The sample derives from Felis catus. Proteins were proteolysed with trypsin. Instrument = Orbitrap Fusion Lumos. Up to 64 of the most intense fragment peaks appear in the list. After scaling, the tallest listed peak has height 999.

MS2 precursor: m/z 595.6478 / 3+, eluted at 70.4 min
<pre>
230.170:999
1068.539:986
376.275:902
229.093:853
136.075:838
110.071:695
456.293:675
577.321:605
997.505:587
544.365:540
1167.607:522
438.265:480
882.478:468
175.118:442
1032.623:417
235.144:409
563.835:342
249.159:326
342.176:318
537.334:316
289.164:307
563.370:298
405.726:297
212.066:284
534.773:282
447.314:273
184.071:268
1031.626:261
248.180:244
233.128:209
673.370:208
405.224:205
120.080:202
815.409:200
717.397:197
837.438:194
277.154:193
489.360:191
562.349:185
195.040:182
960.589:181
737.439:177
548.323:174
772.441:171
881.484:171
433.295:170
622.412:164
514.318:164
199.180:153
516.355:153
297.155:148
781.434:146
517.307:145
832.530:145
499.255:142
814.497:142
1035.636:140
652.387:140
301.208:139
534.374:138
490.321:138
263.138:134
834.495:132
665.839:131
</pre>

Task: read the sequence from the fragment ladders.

Precursor m/z 595.6478, charge 3+, neutral mass 1783.922 Da.

y ladder as read from the C-terminus, with water plus a proton (19.018) as the base:
y1 175.118: +156.100 = R
y(n) 652.387: +477.269 = an unread stretch
y(n) 781.434: +129.047 = E
y(n) 882.478: +101.044 = T
y(n) 997.505: +115.027 = D
y(n) 1068.539: +71.034 = A
y(n) 1167.607: +99.068 = V
From the last y ion up to MH+: 617.32 = an unread stretch

Here is the b series, read from the N-terminus and starting from a proton (1.007):
b2 229.093: +228.086 = a gap consistent with M + P, or N + N
b3 342.176: +113.083 = L/I
b(n) 717.397: +375.221 = an unread stretch

Joining the ladders at b 342.176 and y 1167.607: 276.15 = a gap consistent with L/I + Y

Partial sequence: <228.086>L<276.15>VADTE<477.269>R. L stands for leucine or isoleucine, which have the same mass.

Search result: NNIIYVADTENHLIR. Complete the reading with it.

228.086 = NN (calculated 228.086)
276.15 = IY (calculated 276.147)
477.269 = NHLI (calculated 477.270)
Its calculated mass is 1783.922 Da, and the precursor gives 1783.922.

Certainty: 0.99
Interpreted peaks: {"y1": 175.118, "y5": 652.387, "y6": 781.434, "y7": 882.478, "y8": 997.505, "y8²⁺": 499.255, "y9": 1068.539, "y9²⁺": 534.773, "y10": 1167.607, "y11²⁺": 665.839, "b2": 229.093, "b3": 342.176, "b6": 717.397, "b2-NH3": 212.066, "imm. H": 110.071, "imm. Y": 136.075}